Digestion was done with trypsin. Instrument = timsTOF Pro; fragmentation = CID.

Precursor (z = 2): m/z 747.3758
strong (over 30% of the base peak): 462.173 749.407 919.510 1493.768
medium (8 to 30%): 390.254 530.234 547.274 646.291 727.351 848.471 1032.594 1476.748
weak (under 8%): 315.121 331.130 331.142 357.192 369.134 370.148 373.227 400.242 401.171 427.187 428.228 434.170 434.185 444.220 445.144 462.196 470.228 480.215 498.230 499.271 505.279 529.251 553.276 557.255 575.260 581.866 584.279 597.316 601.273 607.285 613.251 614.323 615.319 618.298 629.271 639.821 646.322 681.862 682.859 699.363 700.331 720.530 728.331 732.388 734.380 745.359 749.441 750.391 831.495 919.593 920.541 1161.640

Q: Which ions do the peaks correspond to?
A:
390.254	y(3) +KSR
505.279	y(4) +D
749.407	y(6) +PF
848.471	y(7) +V
919.510	y(8) +A
1032.594	y(9) +L
1161.640	y(10) +E
681.862	y(12) 2+ +SN
462.173	b(4)
575.260	b(5) +L
646.291	b(6) +A
745.359	b(7) +V
373.227	y(3)-NH3
732.388	y(6)-NH3
315.121	b(3)-H2O
445.144	b(4)-NH3
557.255	b(5)-H2O
629.271	b(6)-NH3
727.351	b(7)-H2O
728.331	b(7)-NH3
618.298	a(6)
1493.768	precursor
331.130	internal SNE

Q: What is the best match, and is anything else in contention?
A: {"MSNELAVPFDKSR": "99%"}

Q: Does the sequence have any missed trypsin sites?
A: Missed after K11; count 1.

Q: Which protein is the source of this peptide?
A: ABC transporter G family member 36 (ABCG36, Q9XIE2), residues 493 to 505 (other genes whose proteins hold it: 1).

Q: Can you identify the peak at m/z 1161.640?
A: The peak at m/z 1161.640 is assigned to y(10), which represents the last 10 residues (ELAVPFDKSR), charge 1+.

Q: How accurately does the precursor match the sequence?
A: That is an error of +1.8 ppm, since the calculated m/z is 747.3745.